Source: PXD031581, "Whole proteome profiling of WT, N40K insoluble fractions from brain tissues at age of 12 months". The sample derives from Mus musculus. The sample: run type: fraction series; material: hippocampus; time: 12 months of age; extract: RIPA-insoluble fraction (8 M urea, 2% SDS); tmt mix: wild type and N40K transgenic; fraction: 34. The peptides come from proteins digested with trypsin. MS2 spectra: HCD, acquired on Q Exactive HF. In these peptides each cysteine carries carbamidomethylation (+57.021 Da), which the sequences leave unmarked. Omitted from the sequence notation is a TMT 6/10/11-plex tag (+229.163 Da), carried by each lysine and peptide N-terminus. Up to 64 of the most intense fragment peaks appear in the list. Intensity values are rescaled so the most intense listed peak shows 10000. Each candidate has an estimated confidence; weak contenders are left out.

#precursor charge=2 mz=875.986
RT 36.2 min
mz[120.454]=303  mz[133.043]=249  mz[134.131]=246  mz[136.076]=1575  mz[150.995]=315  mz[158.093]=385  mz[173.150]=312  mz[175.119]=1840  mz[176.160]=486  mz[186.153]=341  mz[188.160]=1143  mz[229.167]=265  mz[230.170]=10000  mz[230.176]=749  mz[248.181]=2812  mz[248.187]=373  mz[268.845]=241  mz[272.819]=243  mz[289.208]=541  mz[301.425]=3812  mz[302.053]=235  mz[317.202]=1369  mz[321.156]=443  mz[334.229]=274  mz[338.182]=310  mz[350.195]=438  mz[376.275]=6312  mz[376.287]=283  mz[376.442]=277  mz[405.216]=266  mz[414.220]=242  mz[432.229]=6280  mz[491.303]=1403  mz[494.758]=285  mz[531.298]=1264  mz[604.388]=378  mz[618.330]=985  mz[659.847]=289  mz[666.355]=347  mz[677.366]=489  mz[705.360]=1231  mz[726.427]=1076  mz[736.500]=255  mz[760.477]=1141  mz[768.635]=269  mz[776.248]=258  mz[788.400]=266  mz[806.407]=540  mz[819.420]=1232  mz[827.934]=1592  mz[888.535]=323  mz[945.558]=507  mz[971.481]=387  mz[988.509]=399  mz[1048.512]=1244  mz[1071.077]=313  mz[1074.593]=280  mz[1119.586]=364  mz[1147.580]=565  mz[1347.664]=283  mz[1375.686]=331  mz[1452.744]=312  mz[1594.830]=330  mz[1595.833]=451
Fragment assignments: {"y1": 376.275, "y2": 491.303, "y3": 604.388, "y5": 760.477, "y6": 888.535, "y7": 945.558, "b1": 317.202, "b2": 432.229, "b3": 531.298, "b4": 618.330, "b5": 705.360, "b6": 806.407, "b9": 1048.512, "b10": 1147.580, "b12": 1375.686, "b2-H2O": 414.220, "b6-H2O": 788.400, "a1": 289.208, "a5": 677.366, "a10": 1119.586, "whole tag": 230.170}
First choice: SDVSSTGQGVIDK
Est. probability: 0.99
Mods: only the fixed ones; Calculated monoisotopic mass: 1749.9514 Da; Intensity explained: 57%; Backbone bonds with an ion: 12 of 12; Measured neutral mass: 1749.957 Da